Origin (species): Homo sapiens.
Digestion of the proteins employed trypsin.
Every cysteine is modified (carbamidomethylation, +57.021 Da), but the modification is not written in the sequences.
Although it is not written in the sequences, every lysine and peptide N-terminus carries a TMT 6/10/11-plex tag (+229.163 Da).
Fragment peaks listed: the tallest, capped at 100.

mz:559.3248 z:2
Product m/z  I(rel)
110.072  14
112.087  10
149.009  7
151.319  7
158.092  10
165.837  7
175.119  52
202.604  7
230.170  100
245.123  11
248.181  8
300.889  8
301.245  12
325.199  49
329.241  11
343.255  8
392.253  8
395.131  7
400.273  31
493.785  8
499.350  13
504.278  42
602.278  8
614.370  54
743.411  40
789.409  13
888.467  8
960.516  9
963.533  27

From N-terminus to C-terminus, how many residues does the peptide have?
Number of residues: 8.

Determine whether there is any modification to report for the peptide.
No modifications to list.

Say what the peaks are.
112.09 -> immonium R-NH3, 158.09 -> y1-NH3, 175.12 -> y1, 230.17 -> cleaved tag, 245.12 -> y2-NH3, 301.25 -> a1, 329.24 -> b1, 400.27 -> b2, 504.28 -> y4, 602.28 -> y5-NH3, 614.37 -> b4, 743.41 -> b5, 789.41 -> y7

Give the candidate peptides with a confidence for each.
VAVDELSR
Match confidence: high

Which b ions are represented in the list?
b1, b2, b4 and b5.

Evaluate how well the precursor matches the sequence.
The error is +0.8 ppm relative to the theoretical m/z of 559.3244.